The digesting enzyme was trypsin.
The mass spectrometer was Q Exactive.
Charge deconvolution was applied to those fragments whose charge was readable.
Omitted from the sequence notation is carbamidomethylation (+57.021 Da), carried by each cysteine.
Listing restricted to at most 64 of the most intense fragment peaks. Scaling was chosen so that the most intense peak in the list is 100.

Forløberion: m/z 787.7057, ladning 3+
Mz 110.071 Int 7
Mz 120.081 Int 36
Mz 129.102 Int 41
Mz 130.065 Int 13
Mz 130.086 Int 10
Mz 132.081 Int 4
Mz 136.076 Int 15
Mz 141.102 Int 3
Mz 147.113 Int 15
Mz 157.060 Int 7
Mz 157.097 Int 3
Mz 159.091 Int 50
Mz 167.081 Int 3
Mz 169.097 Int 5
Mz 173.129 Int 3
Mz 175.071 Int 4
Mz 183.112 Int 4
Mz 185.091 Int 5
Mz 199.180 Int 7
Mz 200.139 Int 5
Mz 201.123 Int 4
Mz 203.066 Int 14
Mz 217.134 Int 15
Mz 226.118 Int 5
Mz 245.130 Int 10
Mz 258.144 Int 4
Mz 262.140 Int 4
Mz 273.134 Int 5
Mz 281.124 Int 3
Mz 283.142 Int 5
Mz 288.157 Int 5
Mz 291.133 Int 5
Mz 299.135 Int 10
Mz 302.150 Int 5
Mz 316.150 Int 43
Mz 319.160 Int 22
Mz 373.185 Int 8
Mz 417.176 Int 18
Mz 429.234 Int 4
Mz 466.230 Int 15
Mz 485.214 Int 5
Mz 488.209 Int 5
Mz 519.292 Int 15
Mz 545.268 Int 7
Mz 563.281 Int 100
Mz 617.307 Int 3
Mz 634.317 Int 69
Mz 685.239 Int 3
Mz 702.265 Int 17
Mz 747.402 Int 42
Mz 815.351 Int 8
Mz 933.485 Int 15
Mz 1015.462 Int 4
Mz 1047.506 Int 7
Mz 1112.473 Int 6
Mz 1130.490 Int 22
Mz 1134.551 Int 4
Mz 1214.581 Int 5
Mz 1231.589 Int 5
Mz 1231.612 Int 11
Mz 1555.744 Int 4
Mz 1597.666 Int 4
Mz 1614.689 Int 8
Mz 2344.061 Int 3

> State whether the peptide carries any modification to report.
No, there is none to report.

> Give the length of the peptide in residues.
Length: 22 residues.

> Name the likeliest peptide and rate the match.
SDILGDKGDNDPSNWLAPFGDK
Chance of being right: 99%

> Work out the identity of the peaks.
147.11 = y1; 262.14 = y2; 319.16 = y3; 466.23 = y4; 563.28 = y5; 634.32 = y6; 747.40 = y7; 933.49 = y8; 1047.51 = y9; 1134.55 = y10; 1231.61 = y11; 203.07 = b2; 316.15 = b3; 429.23 = b4; 1015.46 = b10; 1130.49 = b11; 1614.69 = b15; 129.10 = y1-H2O; 130.09 = y1-NH3; 545.27 = y5-H2O; 273.13 = y5-H2O²⁺; 1214.58 = y11-NH3; 1112.47 = b11-H2O; 1597.67 = b15-NH3; 175.07 = a2; 288.16 = a3; 141.10 = internal-AP-CO; 157.10 = internal-PS-CO; 167.08 = internal-PS-H2O; 169.10 = internal-AP; 185.09 = internal-PS; 217.13 = internal-PF-CO; 245.13 = internal-PF; 281.12 = internal-PSN-H2O; 299.14 = internal-PSN; 302.15 = internal-PFG; 373.19 = internal-APFG; 417.18 = internal-PFGD; 485.21 = internal-PSNW; 120.08 = F immonium; 159.09 = W immonium

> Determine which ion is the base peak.
m/z 563.281 is assigned as y5, that is, the last 5 residues (PFGDK), charge 1+.

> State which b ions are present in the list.
b2, b3, b4, b10, b11 and b15.

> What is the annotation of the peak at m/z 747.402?
The peak at m/z 747.402 comes from y7, that is, the last 7 residues (LAPFGDK), charge 1+.

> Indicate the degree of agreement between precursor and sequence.
The calculated m/z comes out at 787.7046, for an error of +1.4 ppm.